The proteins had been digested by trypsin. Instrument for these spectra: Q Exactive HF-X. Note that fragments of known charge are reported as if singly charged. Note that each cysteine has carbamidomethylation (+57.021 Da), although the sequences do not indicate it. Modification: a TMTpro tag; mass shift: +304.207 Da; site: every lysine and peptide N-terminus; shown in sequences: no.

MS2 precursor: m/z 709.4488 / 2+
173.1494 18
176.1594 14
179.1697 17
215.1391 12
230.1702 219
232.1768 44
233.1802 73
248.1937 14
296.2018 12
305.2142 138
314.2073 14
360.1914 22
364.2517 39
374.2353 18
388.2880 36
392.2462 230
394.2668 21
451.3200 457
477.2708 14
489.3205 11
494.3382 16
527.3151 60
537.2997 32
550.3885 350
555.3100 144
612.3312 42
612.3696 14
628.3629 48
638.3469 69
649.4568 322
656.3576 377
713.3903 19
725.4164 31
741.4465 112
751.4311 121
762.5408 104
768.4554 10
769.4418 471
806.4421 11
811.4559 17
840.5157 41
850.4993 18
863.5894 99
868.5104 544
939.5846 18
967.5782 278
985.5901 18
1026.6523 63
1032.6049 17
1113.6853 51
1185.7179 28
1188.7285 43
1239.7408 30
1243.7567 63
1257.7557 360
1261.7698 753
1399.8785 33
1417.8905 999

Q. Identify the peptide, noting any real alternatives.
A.
#1 SYTIVVK | very high

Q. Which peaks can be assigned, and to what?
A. 451.3200 (y1 +K), 550.3885 (y2 +V), 649.4568 (y3 +V), 762.5408 (y4 +I), 863.5894 (y5 +T), 1026.6523 (y6 +Y), 392.2462 (b1 +S), 555.3100 (b2 +Y), 656.3576 (b3 +T), 769.4418 (b4 +I), 868.5104 (b5 +V), 967.5782 (b6 +V), 537.2997 (b2-H2O), 638.3469 (b3-H2O), 751.4311 (b4-H2O), 850.4993 (b5-H2O), 364.2517 (a1), 527.3151 (a2), 628.3629 (a3), 741.4465 (a4), 840.5157 (a5), 939.5846 (a6), 1417.8905 (prec), 215.1391 (TI internal), 296.2018 (TIV-H2O internal), 314.2073 (TIV internal), 477.2708 (YTIV internal), 305.2142 (cleaved tag)

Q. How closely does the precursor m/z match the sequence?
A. Error in ppm: -0.5 (calculated m/z 709.4491).

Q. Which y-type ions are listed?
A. y1, y2, y3, y4, y5 and y6.